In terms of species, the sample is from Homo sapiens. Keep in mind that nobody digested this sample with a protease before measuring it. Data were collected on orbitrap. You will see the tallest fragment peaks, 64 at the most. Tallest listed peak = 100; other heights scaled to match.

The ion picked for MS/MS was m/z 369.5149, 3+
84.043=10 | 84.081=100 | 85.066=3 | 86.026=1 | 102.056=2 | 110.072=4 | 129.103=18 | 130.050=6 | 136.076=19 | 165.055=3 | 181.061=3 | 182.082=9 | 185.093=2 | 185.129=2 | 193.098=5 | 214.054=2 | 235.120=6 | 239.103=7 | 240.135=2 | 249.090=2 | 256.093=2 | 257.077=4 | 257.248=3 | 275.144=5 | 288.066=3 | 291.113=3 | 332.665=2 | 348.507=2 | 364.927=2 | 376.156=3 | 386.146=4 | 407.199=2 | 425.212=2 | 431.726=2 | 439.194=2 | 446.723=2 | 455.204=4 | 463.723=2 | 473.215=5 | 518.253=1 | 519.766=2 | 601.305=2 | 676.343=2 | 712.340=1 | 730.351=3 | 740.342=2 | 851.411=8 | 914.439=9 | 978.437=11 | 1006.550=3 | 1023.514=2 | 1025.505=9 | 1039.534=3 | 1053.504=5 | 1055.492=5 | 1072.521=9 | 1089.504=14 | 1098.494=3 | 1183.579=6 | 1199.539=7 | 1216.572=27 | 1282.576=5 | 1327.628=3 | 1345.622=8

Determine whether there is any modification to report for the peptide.
Yes. What should be reported: oxidation on M3.

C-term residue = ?
Tyrosine (Y).

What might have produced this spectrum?
KTM(ox)EKPHGY (confidence 99%)

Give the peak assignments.
y(1)+ (182.082), y(2)+ (239.103), y(3)+ (376.156), y(4)+ (473.215), y(5)+ (601.305), y(6)+ (730.351), y(7)++ (439.194), y(8)+ (978.437), y(4)-H2O+ (455.204), y(6)-H2O+ (712.340), y(7)-CH4SO++ (407.199), y(8)-CH4SO+ (914.439), b(7)-NH3+ (851.411), immonium E-H2O (84.043), immonium K-NH3 (84.081), immonium E (102.056), immonium H (110.072), immonium Y (136.076)

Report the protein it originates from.
Telomerase protein component 1 (TEP1, Q99973), residues 59 to 67.